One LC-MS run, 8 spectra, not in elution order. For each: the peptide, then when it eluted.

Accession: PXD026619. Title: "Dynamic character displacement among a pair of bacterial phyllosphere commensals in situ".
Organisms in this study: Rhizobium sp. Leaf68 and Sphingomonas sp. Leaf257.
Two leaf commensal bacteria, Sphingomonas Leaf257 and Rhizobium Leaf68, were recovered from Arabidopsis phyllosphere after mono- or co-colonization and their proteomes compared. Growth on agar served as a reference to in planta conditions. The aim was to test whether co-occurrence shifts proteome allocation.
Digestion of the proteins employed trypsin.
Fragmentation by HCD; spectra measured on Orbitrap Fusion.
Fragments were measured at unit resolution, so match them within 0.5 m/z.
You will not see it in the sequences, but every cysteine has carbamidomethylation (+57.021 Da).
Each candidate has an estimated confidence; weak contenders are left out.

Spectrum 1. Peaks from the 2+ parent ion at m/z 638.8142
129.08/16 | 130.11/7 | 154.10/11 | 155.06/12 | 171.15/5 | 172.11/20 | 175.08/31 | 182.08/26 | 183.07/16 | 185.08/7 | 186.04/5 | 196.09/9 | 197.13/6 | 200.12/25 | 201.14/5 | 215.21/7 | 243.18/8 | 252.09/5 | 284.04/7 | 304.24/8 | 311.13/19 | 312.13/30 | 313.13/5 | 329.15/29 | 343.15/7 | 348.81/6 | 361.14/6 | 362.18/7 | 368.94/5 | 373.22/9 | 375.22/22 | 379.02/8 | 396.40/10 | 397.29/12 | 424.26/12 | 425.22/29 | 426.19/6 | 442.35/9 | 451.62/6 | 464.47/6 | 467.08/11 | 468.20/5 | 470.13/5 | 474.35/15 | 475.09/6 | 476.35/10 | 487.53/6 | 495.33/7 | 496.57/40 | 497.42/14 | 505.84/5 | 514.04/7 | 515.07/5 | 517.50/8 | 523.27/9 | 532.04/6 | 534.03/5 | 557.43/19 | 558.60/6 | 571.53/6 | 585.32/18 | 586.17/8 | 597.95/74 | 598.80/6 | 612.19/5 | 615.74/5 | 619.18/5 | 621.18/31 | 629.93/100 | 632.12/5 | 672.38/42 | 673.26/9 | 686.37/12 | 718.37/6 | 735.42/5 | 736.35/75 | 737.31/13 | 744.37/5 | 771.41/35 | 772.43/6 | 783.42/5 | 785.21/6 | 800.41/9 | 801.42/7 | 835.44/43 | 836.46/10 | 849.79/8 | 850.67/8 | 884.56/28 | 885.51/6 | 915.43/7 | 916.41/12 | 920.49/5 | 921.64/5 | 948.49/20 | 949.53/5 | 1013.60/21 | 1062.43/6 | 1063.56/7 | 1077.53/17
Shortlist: {"QAELVDM[+15.9949]VAER": "very high, 99%"}
Fragment annotation:
- y1, 175.08
- y2, 304.24
- y3, 375.22
- y4, 474.35
- y5, 621.18
- y6, 736.35
- y7, 835.44
- y8, 948.49
- y9, 1077.53
- b2, 200.12
- b3, 329.15
- b4, 442.35
- y6-H2O, 718.37
- b2-H2O, 182.08
- b3-H2O, 311.13
- b3-NH3, 312.13
- b4-H2O, 424.26
- b4-NH3, 425.22
- b5-H2O, 523.27
- a2, 172.11
- precursor-H2O++, 629.93
- b4-NH3 13C, 426.19
- y6 13C, 737.31
- y7 13C, 836.46
- y8 13C, 949.53
RT (min): 40.6

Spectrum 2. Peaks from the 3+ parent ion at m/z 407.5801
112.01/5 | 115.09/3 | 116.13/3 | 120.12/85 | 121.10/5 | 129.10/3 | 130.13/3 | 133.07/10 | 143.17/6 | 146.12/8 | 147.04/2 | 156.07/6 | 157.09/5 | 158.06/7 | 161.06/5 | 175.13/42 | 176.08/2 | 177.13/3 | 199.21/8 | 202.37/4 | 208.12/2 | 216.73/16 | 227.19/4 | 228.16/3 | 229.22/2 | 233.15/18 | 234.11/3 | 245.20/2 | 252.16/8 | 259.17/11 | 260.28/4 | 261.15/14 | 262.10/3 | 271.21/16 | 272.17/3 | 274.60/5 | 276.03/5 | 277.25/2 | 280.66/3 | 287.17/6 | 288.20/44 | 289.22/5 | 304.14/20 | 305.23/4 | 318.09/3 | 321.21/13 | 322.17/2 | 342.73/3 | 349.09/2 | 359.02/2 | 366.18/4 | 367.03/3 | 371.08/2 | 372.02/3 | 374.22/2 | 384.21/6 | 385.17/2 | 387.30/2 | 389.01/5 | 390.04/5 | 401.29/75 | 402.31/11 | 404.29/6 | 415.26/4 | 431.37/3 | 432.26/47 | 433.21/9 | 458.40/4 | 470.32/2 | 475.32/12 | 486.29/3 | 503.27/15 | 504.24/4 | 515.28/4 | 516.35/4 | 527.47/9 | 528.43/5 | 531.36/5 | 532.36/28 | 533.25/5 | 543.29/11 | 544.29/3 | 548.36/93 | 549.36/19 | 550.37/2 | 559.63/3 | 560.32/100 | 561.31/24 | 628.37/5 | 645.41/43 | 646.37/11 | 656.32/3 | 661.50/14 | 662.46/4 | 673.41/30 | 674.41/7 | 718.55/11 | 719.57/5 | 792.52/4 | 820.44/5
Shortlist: {"RFQAGLFLLR": "very high, 99%"}
Fragment annotation:
- y1, 175.13
- y2, 288.20
- y3, 401.29
- y4, 548.36
- y5, 661.50
- y6, 718.55
- b2, 304.14
- b3, 432.26
- b3++, 216.73
- b4, 503.27
- b4++, 252.16
- b5, 560.32
- b6, 673.41
- b7, 820.44
- y2-NH3, 271.21
- b2-NH3, 287.17
- b3-NH3, 415.26
- b4-NH3, 486.29
- b5-NH3, 543.29
- a1, 129.10
- a3, 404.29
- a4, 475.32
- immonium F, 120.12
- y3 13C, 402.31
- b3 13C, 433.21
- b4 13C, 504.24
- b5-NH3 13C, 544.29
- y4 13C, 549.36
- b5 13C, 561.31
- y5 13C, 662.46
- b6 13C, 674.41
- y6 13C, 719.57
RT (min): 80.8

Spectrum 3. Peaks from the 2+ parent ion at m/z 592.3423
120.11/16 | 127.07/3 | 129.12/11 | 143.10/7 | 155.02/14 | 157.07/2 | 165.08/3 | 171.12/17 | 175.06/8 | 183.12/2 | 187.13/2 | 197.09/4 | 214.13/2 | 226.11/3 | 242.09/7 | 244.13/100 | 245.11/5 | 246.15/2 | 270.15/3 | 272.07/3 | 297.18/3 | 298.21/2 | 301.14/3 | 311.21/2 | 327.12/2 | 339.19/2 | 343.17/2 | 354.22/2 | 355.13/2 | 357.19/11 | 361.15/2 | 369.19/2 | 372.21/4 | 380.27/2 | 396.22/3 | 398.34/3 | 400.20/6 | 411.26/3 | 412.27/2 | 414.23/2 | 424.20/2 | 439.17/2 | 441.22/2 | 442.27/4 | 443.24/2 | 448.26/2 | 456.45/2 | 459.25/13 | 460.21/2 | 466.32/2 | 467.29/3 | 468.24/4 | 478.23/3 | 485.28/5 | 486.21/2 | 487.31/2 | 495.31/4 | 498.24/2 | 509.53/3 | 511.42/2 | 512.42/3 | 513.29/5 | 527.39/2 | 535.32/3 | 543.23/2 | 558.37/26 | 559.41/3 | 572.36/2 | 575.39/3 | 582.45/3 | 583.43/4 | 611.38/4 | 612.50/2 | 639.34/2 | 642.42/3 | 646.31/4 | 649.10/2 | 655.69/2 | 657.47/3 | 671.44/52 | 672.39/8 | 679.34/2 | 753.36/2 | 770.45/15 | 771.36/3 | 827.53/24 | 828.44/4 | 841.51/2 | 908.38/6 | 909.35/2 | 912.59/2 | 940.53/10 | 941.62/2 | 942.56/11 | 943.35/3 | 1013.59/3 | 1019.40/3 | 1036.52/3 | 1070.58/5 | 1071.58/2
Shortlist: {"LGADGVLVNVAR": "very high, 99%"}
Fragment annotation:
- y1, 175.06
- y2, 246.15
- y4, 459.25
- y5, 558.37
- y6, 671.44
- y7, 770.45
- y8, 827.53
- y9, 942.56
- y10, 1013.59
- y11, 1070.58
- b2, 171.12
- b3, 242.09
- b4, 357.19
- b5, 414.23
- b6, 513.29
- y1-H2O, 157.07
- y4-H2O, 441.22
- y4-NH3, 442.27
- b4-H2O, 339.19
- b5-H2O, 396.22
- b6-H2O, 495.31
- a2, 143.10
- a3, 214.13
- a6, 485.28
- y4 13C, 460.21
- y5 13C, 559.41
- y6 13C, 672.39
- y7 13C, 771.36
- y8 13C, 828.44
- y11 13C, 1071.58
RT (min): 60.7

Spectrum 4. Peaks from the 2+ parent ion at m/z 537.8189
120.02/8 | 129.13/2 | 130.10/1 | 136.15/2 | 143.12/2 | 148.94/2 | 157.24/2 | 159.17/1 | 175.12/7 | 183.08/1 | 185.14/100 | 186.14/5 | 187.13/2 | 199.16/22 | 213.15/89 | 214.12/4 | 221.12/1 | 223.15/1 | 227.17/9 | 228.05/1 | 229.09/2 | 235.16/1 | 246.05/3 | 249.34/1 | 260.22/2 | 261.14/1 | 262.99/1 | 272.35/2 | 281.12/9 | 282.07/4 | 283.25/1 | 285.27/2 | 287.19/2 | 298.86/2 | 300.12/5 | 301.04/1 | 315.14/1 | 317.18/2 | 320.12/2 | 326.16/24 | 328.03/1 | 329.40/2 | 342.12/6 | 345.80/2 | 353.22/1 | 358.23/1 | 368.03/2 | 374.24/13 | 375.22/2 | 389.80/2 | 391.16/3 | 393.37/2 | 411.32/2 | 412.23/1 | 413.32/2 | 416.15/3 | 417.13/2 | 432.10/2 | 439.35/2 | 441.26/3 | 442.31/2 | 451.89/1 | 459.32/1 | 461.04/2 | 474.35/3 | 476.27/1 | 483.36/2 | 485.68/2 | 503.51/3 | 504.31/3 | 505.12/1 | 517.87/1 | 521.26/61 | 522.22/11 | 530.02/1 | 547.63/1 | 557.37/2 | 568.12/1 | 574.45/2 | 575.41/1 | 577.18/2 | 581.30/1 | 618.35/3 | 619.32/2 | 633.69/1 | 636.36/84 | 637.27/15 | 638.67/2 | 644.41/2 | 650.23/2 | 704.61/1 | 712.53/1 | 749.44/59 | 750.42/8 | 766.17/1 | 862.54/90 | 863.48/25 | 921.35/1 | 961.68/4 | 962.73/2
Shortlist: {"LVLLDFGAAR": "very high, 99%"}
Fragment annotation:
- y1, 175.12
- y2, 246.05
- y4, 374.24
- y5, 521.26
- y6, 636.36
- y7, 749.44
- y8, 862.54
- y9, 961.68
- b2, 213.15
- b3, 326.16
- y2-NH3, 229.09
- y3-NH3, 300.12
- y5-NH3, 504.31
- y6-H2O, 618.35
- a2, 185.14
- immonium F, 120.02
- y4 13C, 375.22
- y5-NH3 13C, 505.12
- y5 13C, 522.22
- y6 13C, 637.27
- y7 13C, 750.42
- y8 13C, 863.48
- y9 13C, 962.73
RT (min): 87.5

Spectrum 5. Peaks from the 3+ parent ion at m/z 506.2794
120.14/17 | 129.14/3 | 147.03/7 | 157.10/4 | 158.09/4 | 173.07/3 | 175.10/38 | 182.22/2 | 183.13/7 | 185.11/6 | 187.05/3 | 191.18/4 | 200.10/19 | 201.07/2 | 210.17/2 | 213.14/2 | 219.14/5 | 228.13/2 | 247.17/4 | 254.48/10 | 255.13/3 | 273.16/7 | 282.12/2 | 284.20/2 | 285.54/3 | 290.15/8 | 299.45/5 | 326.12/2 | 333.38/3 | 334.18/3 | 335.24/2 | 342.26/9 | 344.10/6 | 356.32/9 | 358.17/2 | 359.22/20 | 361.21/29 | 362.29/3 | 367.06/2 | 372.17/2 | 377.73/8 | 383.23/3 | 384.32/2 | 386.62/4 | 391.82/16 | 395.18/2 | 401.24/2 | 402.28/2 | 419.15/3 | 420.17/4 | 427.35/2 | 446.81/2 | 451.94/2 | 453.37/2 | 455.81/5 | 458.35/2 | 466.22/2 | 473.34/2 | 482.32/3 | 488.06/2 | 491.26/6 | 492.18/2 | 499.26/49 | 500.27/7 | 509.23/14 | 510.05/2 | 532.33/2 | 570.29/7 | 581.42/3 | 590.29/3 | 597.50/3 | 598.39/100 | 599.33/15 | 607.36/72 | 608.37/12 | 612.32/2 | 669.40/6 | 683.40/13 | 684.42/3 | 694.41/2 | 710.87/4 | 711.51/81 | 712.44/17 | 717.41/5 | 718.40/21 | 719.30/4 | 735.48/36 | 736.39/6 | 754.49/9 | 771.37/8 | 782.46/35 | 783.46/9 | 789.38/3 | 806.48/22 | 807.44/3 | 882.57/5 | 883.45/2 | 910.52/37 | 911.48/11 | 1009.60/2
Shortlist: {"NRLDVLAQVFADR": "very high, 99%"}
Fragment annotation:
- y1, 175.10
- y2, 290.15
- y3, 361.21
- y5, 607.36
- y6, 735.48
- y7, 806.48
- b4, 499.26
- b5, 598.39
- b6, 711.51
- b7, 782.46
- b7++, 391.82
- b8, 910.52
- b8++, 455.81
- b9, 1009.60
- y1-H2O, 157.10
- y1-NH3, 158.09
- y2-NH3, 273.16
- y4-NH3, 491.26
- y5-NH3, 590.29
- y6-NH3, 718.40
- y6-H2O++, 359.22
- a7, 754.49
- b6++ or a3, 356.32
- immonium F, 120.14
- y3 13C, 362.29
- y4-NH3 13C, 492.18
- b4 13C, 500.27
- b5 13C, 599.33
- y5 13C, 608.37
- b6 13C, 712.44
- y6-NH3 13C, 719.30
- y6 13C, 736.39
- b7 13C, 783.46
- y7 13C, 807.44
- b8 13C, 911.48
RT (min): 86.6

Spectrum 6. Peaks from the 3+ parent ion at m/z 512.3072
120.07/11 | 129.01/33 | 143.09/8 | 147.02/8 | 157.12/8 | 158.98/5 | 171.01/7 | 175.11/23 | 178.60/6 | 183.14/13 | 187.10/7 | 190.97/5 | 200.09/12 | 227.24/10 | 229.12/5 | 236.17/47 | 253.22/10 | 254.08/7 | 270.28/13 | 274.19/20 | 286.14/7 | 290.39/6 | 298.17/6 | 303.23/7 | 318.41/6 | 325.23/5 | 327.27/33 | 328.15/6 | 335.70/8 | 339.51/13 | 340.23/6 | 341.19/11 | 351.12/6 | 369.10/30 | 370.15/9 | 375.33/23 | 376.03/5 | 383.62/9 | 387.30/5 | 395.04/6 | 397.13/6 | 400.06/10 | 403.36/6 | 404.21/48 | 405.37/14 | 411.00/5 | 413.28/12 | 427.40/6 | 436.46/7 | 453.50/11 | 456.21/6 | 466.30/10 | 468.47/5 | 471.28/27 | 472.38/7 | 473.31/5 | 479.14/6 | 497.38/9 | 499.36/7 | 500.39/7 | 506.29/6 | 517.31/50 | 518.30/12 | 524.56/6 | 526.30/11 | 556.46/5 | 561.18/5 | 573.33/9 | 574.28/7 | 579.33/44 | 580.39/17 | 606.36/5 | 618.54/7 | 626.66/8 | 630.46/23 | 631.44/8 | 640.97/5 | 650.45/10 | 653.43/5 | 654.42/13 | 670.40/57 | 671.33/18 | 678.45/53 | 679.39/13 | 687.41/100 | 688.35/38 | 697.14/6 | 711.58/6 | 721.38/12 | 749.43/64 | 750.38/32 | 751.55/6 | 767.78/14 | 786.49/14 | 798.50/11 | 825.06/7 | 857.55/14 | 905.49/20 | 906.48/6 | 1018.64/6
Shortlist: {"RPDPIVAVGLLTQR": "very high, 99%"}
Fragment annotation:
- y1, 175.11
- y2, 303.23
- y3, 404.21
- y4, 517.31
- y5, 630.46
- y6, 687.41
- y7, 786.49
- y8, 857.55
- b3, 369.10
- b4, 466.30
- b5, 579.33
- b6, 678.45
- b7, 749.43
- b7++, 375.33
- b9, 905.49
- b9++, 453.50
- b10, 1018.64
- y1-H2O, 157.12
- y2-NH3, 286.14
- y4-H2O, 499.36
- y6-NH3, 670.40
- y10-H2O++, 526.30
- b2-H2O, 236.17
- a1, 129.01
- a3, 341.19
- a6, 650.45
- b3 13C, 370.15
- y3 13C, 405.37
- y4 13C, 518.30
- b5 13C, 580.39
- y5 13C, 631.44
- y6-NH3 13C, 671.33
- b6 13C, 679.39
- y6 13C, 688.35
- b7 13C, 750.38
- b9 13C, 906.48
RT (min): 77.8

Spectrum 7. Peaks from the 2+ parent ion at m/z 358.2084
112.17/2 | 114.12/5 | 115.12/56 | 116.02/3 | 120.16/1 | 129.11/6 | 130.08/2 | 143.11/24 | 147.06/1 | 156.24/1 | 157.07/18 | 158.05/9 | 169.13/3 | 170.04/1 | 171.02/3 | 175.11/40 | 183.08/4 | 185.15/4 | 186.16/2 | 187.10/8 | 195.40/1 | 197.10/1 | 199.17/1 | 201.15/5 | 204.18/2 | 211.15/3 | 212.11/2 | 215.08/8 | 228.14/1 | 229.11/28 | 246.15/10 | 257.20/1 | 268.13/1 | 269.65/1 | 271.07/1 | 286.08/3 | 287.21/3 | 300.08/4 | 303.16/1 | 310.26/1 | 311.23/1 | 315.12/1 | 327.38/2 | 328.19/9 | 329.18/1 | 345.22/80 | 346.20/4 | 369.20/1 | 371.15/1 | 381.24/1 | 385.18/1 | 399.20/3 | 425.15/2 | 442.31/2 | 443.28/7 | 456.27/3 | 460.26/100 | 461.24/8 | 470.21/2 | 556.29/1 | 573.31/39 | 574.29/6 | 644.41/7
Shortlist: {"AAIDVAR": "high, 90%", "AALDVAR": "very low, 10%"}
The I/L forms fit the peaks equally well.
Fragment annotation, assuming the first:
- y1, 175.11
- y2, 246.15
- y3, 345.22
- y4, 460.26
- y5, 573.31
- y6, 644.41
- b2, 143.11
- y1-H2O, 157.07
- y2-NH3, 229.11
- y3-NH3, 328.19
- y4-NH3, 443.28
- a2, 115.12
- y4 13C, 461.24
- y5 13C, 574.29
RT (min): 22.4

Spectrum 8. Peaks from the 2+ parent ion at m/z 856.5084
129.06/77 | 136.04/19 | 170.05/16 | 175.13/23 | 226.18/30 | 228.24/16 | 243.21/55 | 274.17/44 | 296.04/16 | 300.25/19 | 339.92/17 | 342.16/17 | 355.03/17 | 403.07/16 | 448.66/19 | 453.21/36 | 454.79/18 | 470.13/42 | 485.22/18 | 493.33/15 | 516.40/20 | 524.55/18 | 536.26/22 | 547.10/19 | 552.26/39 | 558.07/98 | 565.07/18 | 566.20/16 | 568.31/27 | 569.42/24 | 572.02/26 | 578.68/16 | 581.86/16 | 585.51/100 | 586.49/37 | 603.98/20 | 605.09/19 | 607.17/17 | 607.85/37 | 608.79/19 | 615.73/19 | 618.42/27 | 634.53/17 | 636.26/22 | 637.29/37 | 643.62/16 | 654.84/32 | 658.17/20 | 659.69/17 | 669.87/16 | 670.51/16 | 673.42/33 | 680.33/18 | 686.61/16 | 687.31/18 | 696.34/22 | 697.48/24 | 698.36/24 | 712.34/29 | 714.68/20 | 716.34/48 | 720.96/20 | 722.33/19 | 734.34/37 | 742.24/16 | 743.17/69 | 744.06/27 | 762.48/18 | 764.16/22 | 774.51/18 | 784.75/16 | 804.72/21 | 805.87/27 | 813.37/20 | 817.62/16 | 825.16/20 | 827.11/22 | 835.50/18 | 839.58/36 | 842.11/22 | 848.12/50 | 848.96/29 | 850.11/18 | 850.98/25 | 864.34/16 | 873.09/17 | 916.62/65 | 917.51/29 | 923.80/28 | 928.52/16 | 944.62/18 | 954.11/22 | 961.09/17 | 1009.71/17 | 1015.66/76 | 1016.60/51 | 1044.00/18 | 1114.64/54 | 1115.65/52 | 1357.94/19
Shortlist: {"LNKNQVVTVTVLEVR": "very high, 99%"}
Fragment annotation:
- y1, 175.13
- y2, 274.17
- y3, 403.07
- y4, 516.40
- y6, 716.34
- y8, 916.62
- y9, 1015.66
- y10, 1114.64
- y10++, 558.07
- y13++, 743.17
- b2, 228.24
- b4, 470.13
- b6, 697.48
- y6-H2O, 698.36
- b4-NH3, 453.21
- b6-NH3, 680.33
- y8 13C, 917.51
- y9 13C, 1016.60
RT (min): 65.4